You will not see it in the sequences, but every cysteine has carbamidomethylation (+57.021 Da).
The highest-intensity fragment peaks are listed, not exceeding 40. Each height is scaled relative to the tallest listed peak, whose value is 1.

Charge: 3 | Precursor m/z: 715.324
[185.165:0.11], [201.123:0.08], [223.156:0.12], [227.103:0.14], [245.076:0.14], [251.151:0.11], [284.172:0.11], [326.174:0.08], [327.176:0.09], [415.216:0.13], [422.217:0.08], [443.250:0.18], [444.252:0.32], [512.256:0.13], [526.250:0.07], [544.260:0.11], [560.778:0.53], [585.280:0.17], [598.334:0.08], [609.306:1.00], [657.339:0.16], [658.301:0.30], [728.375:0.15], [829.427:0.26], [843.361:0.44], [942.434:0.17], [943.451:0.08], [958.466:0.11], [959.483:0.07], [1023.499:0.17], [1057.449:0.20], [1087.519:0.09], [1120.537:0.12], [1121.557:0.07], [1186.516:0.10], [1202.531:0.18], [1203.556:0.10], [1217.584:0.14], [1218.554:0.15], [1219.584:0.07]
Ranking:
1. HIGNYEEVDEETALEMHK, near certain, 99%
Modifications: none
Molecular formula: C91H138N24O34S
Calculated monoisotopic mass: 2142.9528 Da
Intensity explained: 40%
Bonds covered: 13 of 17
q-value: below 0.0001
From protein: HIT domain-containing protein (aq_2159, O67912)
Position in protein: 91-108
Precursor neutral mass: 2142.950 Da
Order not shown by the fragments: H1-I2, G3-N4, H17-K18
Peak labels: y_2 +HK (284.172), y_3 +M (415.216), y_4 +E (544.260), y_5 +L (657.339), y_6 +A (728.375), y_7 +T (829.427), y_8 +E (958.466), y_9 +E (1087.519), y_10 +D (1202.531), b_2 +HI (251.151), b_4 +GN (422.217), b_5 +Y (585.280), b_7 +EE (843.361), b_8 +V (942.434), b_9 +D (1057.449), b_10 +E (1186.516), y_4-18 (526.250), a_2 (223.156)

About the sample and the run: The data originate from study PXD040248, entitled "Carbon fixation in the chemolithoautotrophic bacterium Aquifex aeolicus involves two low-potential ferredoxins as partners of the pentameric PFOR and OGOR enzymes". Taxon: Aquifex aeolicus. Sample details: strain: VF5; material: cells; medium: SME mineral medium with thiosulfate under H2/CO2; time: late exponential phase; extract: total protein extract (5% SDS), S-Trap digestion. Digest: trypsin. Peptides were fragmented with HCD and the spectra were recorded on Q Exactive.